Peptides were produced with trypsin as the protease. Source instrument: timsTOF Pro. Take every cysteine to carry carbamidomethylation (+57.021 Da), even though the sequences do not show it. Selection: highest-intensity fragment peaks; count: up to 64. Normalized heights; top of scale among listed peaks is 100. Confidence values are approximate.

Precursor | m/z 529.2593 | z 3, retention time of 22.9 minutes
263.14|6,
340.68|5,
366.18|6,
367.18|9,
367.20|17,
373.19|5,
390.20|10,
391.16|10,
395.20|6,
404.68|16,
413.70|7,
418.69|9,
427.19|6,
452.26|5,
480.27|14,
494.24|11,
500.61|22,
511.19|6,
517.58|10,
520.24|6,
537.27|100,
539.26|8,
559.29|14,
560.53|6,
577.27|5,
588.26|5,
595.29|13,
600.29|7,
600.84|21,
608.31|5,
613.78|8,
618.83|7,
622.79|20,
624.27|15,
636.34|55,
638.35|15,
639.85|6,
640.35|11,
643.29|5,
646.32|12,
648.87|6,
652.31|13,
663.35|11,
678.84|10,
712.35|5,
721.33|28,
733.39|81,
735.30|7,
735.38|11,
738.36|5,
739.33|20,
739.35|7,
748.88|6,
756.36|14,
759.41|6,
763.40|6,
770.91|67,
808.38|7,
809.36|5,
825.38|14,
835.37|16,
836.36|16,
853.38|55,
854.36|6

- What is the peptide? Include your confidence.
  {"TQIHDGSNPVFNEK": 0.99}

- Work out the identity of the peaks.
  internal IHD (366.18); y6²⁺ (367.20); y3 (390.20); internal FNE (391.16); b8-NH3²⁺ (418.69); b8²⁺ (427.19); internal QIHD (494.24); y4-NH3 (520.24); y4 (537.27); b5-H2O (577.27); b5 (595.29); y11-NH3²⁺ (613.78); y5 (636.34); b6 (652.31); y12²⁺ (678.84); b7-H2O (721.33); y6 (733.39); b7 (739.33); a8 (825.38); b8-H2O (835.37); b8-NH3 (836.36); b8 (853.38)

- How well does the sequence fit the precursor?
  Error +1.8 ppm vs. calculated m/z 529.2584.

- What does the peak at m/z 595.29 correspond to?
  m/z 595.29 = b5; the first 5 residues (TQIHD), charge 1+.

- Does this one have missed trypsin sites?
  Zero missed sites.